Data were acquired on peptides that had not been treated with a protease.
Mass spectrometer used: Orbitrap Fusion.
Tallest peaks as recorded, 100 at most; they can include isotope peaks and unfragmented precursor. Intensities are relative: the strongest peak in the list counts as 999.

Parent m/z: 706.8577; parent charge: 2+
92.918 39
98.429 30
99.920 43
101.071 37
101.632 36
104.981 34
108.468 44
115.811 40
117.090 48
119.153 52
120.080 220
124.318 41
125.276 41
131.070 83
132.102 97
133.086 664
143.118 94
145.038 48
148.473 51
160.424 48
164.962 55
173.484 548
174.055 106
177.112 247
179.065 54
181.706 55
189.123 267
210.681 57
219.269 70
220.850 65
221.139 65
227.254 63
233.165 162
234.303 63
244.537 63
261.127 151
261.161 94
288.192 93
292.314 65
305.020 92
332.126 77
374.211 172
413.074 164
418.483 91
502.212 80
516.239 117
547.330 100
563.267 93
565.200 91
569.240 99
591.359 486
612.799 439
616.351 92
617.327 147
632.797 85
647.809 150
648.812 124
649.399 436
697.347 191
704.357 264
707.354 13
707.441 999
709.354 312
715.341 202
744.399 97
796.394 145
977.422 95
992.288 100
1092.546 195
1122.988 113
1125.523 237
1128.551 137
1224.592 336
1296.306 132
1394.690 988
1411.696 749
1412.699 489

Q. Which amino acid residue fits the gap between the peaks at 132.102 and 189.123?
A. The two peaks differ by 57.021; this matches glycine (G), residue mass 57.021.

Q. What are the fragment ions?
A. 132.10 (y(1)+) | 189.12 (y(2)+) | 288.19 (y(3)+) | 617.33 (y(6)+) | 704.36 (y(7)+) | 261.16 (b(2)+) | 709.35 (b(6)+) | 796.39 (b(7)+) | 1125.52 (b(10)+) | 1224.59 (b(11)+) | 233.17 (a(2)+) | 1412.70 (p+) | 101.07 (imm(Q)) | 120.08 (imm(F))

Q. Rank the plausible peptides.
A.
1) FLFDSVSSQNVGL 99%

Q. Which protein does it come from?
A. Importin-5 (IPO5, O00410), residues 135 to 147.

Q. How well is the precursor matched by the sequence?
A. theoretical_mz=706.8564; error=+1.8 ppm.

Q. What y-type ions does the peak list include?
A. y1, y2, y3, y6 and y7.